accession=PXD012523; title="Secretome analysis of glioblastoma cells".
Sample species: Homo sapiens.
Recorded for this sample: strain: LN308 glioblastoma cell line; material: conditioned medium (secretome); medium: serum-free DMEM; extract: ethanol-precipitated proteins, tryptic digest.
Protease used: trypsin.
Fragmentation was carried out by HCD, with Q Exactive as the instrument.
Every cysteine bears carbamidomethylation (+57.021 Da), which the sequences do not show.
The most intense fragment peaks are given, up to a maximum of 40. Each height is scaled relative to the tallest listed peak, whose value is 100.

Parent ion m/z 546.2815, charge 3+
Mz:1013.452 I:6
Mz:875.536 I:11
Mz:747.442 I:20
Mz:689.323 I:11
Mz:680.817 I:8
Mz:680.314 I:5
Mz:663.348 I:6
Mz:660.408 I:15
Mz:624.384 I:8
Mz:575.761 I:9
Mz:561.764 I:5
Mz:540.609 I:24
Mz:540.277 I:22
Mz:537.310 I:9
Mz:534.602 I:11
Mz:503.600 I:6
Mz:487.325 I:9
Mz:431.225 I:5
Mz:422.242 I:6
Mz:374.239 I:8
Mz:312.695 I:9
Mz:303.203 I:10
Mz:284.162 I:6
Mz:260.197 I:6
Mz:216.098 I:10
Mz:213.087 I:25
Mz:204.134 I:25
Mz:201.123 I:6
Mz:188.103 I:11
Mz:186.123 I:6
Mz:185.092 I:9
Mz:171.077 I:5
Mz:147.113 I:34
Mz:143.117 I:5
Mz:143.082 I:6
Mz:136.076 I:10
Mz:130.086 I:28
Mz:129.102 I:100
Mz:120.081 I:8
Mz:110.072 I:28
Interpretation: [Delta:H(2)C(2)]-EGVKTENNDHINLK
Match confidence: 85%
Mass error: +0.6 ppm; Intensity explained: 67%; Cleavages seen: 7 of 13; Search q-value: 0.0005; Protein's organism: Homo sapiens; Measured neutral mass: 1635.823 Da; Residues whose order the peaks leave open: E1-G2, K4-D9
Peak labels:
Mz:1013.452 I:6 assignment:b9
Mz:875.536 I:11 assignment:none
Mz:747.442 I:20 assignment:none
Mz:689.323 I:11 assignment:b12^2
Mz:680.817 I:8 assignment:b12-H2O^2 13C
Mz:680.314 I:5 assignment:b12-H2O^2
Mz:663.348 I:6 assignment:y11^2
Mz:660.408 I:15 assignment:none
Mz:624.384 I:8 assignment:y5
Mz:575.761 I:9 assignment:b10^2
Mz:561.764 I:5 assignment:none
Mz:540.609 I:24 assignment:precursor-NH3^3
Mz:540.277 I:22 assignment:precursor-H2O^3
Mz:537.310 I:9 assignment:none
Mz:534.602 I:11 assignment:none
Mz:503.600 I:6 assignment:none
Mz:487.325 I:9 assignment:y4
Mz:431.225 I:5 assignment:none
Mz:422.242 I:6 assignment:b4-H2O
Mz:374.239 I:8 assignment:y3
Mz:312.695 I:9 assignment:y5^2
Mz:303.203 I:10 assignment:none
Mz:284.162 I:6 assignment:a3
Mz:260.197 I:6 assignment:y2
Mz:216.098 I:10 assignment:none
Mz:213.087 I:25 assignment:b2
Mz:204.134 I:25 assignment:none
Mz:201.123 I:6 assignment:none
Mz:188.103 I:11 assignment:none
Mz:186.123 I:6 assignment:none
Mz:185.092 I:9 assignment:a2
Mz:171.077 I:5 assignment:none
Mz:147.113 I:34 assignment:y1
Mz:143.117 I:5 assignment:none
Mz:143.082 I:6 assignment:none
Mz:136.076 I:10 assignment:none
Mz:130.086 I:28 assignment:y1-NH3
Mz:129.102 I:100 assignment:y1-H2O
Mz:120.081 I:8 assignment:none
Mz:110.072 I:28 assignment:imm. H